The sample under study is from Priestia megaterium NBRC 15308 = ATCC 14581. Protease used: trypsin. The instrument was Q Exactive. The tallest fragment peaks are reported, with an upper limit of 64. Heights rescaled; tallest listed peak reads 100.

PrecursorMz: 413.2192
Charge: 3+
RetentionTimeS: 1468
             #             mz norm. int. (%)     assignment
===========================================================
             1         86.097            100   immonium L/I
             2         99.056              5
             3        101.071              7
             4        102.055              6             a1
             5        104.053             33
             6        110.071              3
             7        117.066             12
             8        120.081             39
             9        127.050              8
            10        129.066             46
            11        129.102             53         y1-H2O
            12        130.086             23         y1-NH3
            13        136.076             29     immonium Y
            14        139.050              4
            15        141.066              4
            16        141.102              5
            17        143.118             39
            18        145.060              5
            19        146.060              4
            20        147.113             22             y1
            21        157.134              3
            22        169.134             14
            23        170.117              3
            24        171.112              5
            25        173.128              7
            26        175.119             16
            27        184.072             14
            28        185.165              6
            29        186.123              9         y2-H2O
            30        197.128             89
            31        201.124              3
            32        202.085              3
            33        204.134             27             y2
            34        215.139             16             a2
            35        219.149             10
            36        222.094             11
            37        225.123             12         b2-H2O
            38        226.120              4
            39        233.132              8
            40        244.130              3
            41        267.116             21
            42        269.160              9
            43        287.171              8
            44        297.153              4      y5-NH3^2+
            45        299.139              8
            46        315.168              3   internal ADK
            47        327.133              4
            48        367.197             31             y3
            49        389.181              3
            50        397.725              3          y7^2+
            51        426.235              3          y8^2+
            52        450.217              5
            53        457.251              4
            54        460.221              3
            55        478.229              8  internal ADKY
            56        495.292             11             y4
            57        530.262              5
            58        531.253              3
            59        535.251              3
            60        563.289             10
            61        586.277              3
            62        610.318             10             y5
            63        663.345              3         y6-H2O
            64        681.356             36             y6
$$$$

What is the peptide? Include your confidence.
EIGSGIADKYGK (prob. 0.99)

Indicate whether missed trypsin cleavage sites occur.
No cut occurred after K9, so the count is 1.